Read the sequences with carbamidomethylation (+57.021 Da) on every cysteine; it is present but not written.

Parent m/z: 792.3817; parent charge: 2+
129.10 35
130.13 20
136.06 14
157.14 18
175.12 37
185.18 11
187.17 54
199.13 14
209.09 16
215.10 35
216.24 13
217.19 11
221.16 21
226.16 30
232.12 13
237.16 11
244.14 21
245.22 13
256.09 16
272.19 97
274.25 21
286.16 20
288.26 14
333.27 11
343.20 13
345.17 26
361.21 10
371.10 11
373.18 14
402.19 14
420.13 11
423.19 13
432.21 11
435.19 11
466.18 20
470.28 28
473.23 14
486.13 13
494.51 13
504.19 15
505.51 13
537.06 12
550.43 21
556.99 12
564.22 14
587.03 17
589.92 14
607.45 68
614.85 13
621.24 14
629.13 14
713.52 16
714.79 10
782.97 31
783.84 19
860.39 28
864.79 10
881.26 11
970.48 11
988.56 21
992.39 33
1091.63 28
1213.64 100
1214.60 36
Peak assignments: 175.12: y1; 333.27: y3; 470.28: y4; 860.39: y7; 988.56: y8; 1213.64: y10; 607.45: y10²⁺; 215.10: b2; 272.19: b3; 371.10: b4; 157.14: y1-H2O; 970.48: y8-H2O; 187.17: a2; 343.20: a4; 244.14: a3 or y2-H2O; 782.97: p-H2O²⁺; 1214.60: y10 isotope
Interpretation: DVGVPQQFQDHASR
Certainty: high
Modified residues: none
Formula: C67H102N22O23
Explained intensity: 45%
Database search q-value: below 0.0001
From protein: 1-deoxy-D-xylulose-5-phosphate synthase (dxs, A0QW19)
Taxon: Mycolicibacterium smegmatis
Residues the ladder does not order: D1-V2, P5-Q6, F8-D10, A12-S13

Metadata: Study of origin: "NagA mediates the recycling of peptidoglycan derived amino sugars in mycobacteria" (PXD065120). The sample analysed here came from Mycolicibacterium smegmatis. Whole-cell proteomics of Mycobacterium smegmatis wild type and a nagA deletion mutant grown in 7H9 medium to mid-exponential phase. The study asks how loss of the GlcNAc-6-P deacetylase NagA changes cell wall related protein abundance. Conditions of this sample: material: whole cells; medium: Middlebrook 7H9; time: mid-exponential phase (OD600 0.8); genotype: nagA deletion mutant. Digested with trypsin. The spectra were recorded on Orbitrap Fusion. MS2 resolution: low (0.5 m/z tolerance).